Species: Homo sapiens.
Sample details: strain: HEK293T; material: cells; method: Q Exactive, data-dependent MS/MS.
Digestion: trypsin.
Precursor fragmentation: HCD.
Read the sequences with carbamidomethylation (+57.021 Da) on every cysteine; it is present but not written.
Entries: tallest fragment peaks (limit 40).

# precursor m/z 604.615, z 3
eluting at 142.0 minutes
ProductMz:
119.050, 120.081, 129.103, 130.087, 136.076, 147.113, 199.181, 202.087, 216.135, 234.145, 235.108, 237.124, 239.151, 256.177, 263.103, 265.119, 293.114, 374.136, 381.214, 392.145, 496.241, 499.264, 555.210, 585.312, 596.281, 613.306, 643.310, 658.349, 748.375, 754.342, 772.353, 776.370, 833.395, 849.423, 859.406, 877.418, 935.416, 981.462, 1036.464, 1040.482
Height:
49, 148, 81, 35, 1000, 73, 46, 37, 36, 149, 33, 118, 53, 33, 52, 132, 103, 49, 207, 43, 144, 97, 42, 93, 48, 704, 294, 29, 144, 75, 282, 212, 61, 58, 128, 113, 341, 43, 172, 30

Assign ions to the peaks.
y1 at 147.113, y2 at 234.145, y3 at 381.214, y4 at 496.241, y5 at 643.310, y6 at 772.353, y7 at 935.416, y8 at 1036.464, b2 at 256.177, b4 at 499.264, b5 at 613.306, b6 at 776.370, b7 at 877.418, b8 at 1040.482, y1-18 at 129.103, y1-17 at 130.087, y2-18 at 216.135, y6-18 at 754.342, b2-17 at 239.151, b5-17 at 596.281, b7-18 at 859.406, a5 at 585.312, a6 at 748.375, a7 at 849.423, internal-FS at 235.108, internal-YT-28 at 237.124, internal-FD at 263.103, internal-YT at 265.119, internal-YE at 293.114, internal-EFD-18 at 374.136, internal-EFD at 392.145, internal-YEFD at 555.210, imm(F) at 120.081, imm(Y) at 136.076

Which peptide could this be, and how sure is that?
VRENNYTYEFDFSK
How sure: secure